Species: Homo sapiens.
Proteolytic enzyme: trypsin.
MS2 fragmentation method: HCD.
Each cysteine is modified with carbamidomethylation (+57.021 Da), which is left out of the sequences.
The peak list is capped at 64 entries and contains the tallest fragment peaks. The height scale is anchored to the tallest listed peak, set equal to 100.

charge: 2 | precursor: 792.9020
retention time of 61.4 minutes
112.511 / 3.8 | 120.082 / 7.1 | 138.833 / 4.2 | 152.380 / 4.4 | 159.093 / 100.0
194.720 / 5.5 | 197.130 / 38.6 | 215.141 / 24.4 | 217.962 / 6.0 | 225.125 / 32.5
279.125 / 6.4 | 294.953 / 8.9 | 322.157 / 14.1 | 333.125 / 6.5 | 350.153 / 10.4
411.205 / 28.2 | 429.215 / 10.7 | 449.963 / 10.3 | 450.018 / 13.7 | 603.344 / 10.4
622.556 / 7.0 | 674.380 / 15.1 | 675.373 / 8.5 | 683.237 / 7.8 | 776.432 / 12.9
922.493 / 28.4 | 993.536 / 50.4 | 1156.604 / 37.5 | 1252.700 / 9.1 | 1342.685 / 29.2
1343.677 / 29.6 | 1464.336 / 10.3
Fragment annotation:
y(5)	603.344
y(6)	674.380
y(8)	922.493
y(9)	993.536
y(10)	1156.604
y(11)	1342.685
b(3)	429.215
b(2)-H2O	225.125
b(3)-H2O	411.205
a(2)	215.141
internal-WY-CO	322.157
internal-WY	350.153
F immonium	120.082
W immonium	159.093
Peptide call: (ac)-SIWYAFTALDVEK
Certainty: 99%
Modified residues: acetylation on the N-terminus; Matched intensity: 67%; Cleavages seen: 6 of 12; Protein match: Differentially expressed in FDCP 6 homolog (DEF6, Q9H4E7); Location: 10-22; Observed mass: 1583.789 Da